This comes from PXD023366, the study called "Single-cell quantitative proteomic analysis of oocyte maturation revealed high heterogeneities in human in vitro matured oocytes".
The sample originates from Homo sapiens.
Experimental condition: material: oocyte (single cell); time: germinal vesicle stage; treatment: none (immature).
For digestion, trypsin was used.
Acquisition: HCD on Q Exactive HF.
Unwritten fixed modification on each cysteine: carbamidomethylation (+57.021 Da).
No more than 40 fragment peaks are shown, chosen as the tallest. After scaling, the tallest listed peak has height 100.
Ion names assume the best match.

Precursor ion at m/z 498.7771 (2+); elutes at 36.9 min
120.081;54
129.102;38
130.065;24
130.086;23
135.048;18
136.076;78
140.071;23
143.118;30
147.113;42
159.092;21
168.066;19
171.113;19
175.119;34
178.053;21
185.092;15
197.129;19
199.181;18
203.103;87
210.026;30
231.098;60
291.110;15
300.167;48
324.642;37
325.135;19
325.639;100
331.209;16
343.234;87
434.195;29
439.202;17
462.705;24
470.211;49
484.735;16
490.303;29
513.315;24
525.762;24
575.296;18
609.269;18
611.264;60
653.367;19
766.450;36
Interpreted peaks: imm F at 120.081, y1-H2O at 129.102, y1-NH3 at 130.086, imm Y at 136.076, y1 at 147.113, a2 at 203.103, b2 at 231.098, y3 at 343.234, y4 at 490.303, y5 at 653.367, y6 at 766.450
Top hit: TELYFPVK
Match confidence: 99%
Formula: C49H73N9O13 | Precursor error: +6.9 ppm | Bonds covered: 5 of 7